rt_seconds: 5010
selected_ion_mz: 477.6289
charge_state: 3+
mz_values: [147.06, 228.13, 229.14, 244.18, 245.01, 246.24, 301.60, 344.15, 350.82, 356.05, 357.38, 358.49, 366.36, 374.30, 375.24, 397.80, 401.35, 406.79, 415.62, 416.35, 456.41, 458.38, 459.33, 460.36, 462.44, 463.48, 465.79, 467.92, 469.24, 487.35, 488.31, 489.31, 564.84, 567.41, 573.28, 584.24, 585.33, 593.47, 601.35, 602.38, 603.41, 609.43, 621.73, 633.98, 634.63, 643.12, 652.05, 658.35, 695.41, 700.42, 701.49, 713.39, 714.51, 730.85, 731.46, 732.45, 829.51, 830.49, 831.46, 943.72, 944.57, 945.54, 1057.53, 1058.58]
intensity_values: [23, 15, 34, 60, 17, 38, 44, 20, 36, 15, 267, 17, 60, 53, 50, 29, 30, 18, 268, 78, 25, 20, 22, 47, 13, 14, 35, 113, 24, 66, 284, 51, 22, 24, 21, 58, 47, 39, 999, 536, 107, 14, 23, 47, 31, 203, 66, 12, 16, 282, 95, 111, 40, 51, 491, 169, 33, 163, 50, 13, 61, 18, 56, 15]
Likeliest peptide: RFALLVEDLKVK [confident]
Mods: none | Elemental formula: C67H115N17O17 | Calculated monoisotopic mass: 1429.8657 Da | Share of listed intensity explained: 76% | Backbone bonds with an ion: 8 of 11 | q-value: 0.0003 | Measured neutral mass: 1429.865 Da | Order taken from the database: R1-L4
Peak annotations: 147.06 is y(1) | 229.14 is y(2)-NH3 | 246.24 is y(2) | 350.82 is b(6)(2+) | 366.36 is y(6)(2+) | 374.30 is y(3) | 415.62 is y(7)(2+) or b(7)(2+) | 487.35 is y(4) | 488.31 is b(4) | 489.31 is b(4) iso1 | 593.47 is b(10)(2+) | 601.35 is b(5) | 602.38 is y(5) | 603.41 is y(5) iso1 | 643.12 is b(11)(2+) | 700.42 is b(6) | 701.49 is b(6) iso1 | 713.39 is y(6)-H2O | 714.51 is y(6)-H2O iso1 | 731.46 is y(6) | 732.45 is y(6) iso1 | 829.51 is b(7) | 830.49 is y(7) | 831.46 is y(7) iso1 | 944.57 is b(8) | 945.54 is b(8) iso1 | 1057.53 is b(9) | 1058.58 is b(9) iso1

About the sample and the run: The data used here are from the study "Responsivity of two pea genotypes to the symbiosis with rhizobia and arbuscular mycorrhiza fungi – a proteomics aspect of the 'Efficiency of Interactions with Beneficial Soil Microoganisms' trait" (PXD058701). Species: Lathyrus oleraceus. Sample conditions: strain: k-3358 (low responsive); material: root; treatment: non-inoculated control; time: 4 weeks growth; medium: non-sterile soil. Protease for the digest: trypsin. Acquisition details: instrument LTQ Orbitrap, fragmentation CID. Low-resolution MS/MS; allow 0.5 m/z on fragment masses.